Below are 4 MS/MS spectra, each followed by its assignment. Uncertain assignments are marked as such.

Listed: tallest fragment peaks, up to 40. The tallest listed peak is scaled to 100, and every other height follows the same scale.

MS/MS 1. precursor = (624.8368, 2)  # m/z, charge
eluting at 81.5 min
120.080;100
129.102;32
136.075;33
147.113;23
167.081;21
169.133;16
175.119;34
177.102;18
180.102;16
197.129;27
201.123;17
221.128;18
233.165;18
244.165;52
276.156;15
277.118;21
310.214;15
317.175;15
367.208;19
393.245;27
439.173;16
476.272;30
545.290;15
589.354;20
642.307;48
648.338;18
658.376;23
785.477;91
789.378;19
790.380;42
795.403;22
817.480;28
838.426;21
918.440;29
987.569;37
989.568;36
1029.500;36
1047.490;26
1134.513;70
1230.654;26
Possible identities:
1. QMGFPVITVEK (confidence 99%)
Marked peaks: 120.080 is imm(F) | 785.477 is y(7) | 642.307 is b(6)-H2O | 989.568 is y(9) | 129.102 is y(1)-H2O | 476.272 is y(4) | 393.245 is y(7)++ | 147.113 is y(1) | 589.354 is y(5) | 310.214 is int(PVI) | 276.156 is y(2)

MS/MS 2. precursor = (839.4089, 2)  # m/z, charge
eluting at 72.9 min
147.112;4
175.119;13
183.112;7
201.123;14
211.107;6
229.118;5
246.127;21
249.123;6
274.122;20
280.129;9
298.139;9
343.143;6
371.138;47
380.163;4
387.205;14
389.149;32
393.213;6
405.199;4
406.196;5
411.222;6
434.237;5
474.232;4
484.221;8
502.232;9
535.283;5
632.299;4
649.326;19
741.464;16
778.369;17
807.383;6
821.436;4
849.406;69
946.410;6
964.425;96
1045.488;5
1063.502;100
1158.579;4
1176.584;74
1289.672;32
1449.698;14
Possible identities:
1. EVC[Carbamidomethyl]LLVDAENTSTAR (confidence 99%)
Marked peaks: 1063.502 is y(10) | 964.425 is y(9) | 1176.584 is y(11) | 849.406 is y(8) | 371.138 is b(3)-H2O | 389.149 is b(3) | 1289.672 is y(12) | 246.127 is int(C[Carbamidomethyl]L-CO) | 274.122 is int(C[Carbamidomethyl]L) | 649.326 is y(6) | 778.369 is y(7) | 201.123 is a(2) | 1449.698 is y(13) | 387.205 is int(C[Carbamidomethyl]LL) | 175.119 is y(1) | 502.232 is b(4) | 484.221 is b(4)-H2O | 211.107 is b(2)-H2O | 434.237 is y(4) | 229.118 is b(2) | 535.283 is y(5) | 1045.488 is y(10)-H2O | 1158.579 is y(11)-H2O | 632.299 is y(6)-NH3

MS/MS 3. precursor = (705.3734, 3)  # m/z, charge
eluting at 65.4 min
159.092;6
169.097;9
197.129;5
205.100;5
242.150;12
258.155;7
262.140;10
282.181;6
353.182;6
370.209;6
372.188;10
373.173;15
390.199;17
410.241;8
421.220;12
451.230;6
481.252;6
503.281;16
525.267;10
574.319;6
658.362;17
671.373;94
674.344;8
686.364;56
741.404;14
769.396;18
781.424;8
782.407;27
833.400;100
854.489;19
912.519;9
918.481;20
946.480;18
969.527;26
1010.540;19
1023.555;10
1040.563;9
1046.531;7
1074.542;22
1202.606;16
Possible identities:
1. TRYPPAM[Oxidation]LQQLQPAIQDK (confidence 99%)
Marked peaks: 833.400 is b(7) | 671.373 is y(6) | 686.364 is b(6) | 782.407 is y(7)-NH3 | 1074.542 is b(9) | 918.481 is b(16)-NH3++ | 1010.540 is b(9)-CH4SO | 946.480 is b(8) | 769.396 is b(7)-CH4SO | 390.199 is y(3) | 1202.606 is b(10) | 503.281 is y(4) | 373.173 is y(3)-NH3 | 741.404 is y(13)-H2O++ | 242.150 is int(LQ) | 421.220 is b(3) | 372.188 is y(3)-H2O | 525.267 is int(PAIQD) | 1023.555 is y(9)-NH3 | 262.140 is y(2) | 169.097 is int(PA) | 912.519 is y(8) | 1040.563 is y(9) | 410.241 is int(LQPA) | 781.424 is y(7)-H2O | 258.155 is b(2) | 282.181 is int(PAI) | 574.319 is y(5) | 370.209 is int(LQQ)

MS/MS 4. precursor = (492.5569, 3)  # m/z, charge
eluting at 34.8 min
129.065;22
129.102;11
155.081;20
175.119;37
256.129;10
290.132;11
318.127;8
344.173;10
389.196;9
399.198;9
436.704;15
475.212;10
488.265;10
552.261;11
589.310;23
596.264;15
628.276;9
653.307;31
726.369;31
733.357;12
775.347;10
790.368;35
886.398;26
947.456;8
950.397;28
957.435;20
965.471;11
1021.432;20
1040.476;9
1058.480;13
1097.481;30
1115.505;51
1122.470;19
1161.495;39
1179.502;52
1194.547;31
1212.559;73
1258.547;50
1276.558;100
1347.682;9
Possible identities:
1. AGAPGTAC[Carbamidomethyl]HTVM[Oxidation]MR (confidence 55%)
2. AGAPGTAC[Carbamidomethyl]HTVMM[Oxidation]R (confidence 45%)
These differ only in where the modification sits.
Marked peaks under the best match: 1276.558 is y(11) | 1212.559 is y(11)-CH4SO | 1179.502 is y(10) | 1115.505 is y(10)-CH4SO | 1258.547 is y(11)-H2O | 1161.495 is y(10)-H2O | 175.119 is y(1) | 790.368 is y(6) | 726.369 is y(6)-CH4SO | 653.307 is y(5) | 950.397 is y(7) | 886.398 is y(7)-CH4SO | 589.310 is y(5)-CH4SO | 129.065 is b(2) | 1021.432 is y(8) | 155.081 is int(PG) | 957.435 is y(8)-CH4SO | 1058.480 is y(9)-CH4SO | 552.261 is y(4) | 488.265 is y(4)-CH4SO | 256.129 is int(PGT) | 389.196 is y(3)-CH4SO

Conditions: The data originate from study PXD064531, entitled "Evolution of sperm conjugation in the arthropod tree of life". Spermatostyles microdissected from seminal vesicles, sperm removed, solubilised in Laemmli buffer, separated by SDS-PAGE into 4 slices, in-gel trypsin digestion; nanoLC C18 90 min gradient on Orbitrap Fusion Lumos, data-dependent top-20 CID MS/MS. The sample: organism: Cuerna striata; material: spermatostyles (pooled from several males); extract: SDS-PAGE gel slice, in-gel tryptic digest; fraction: gel slice 2. Digestion enzyme: trypsin. Instrument of acquisition: Orbitrap Fusion Lumos.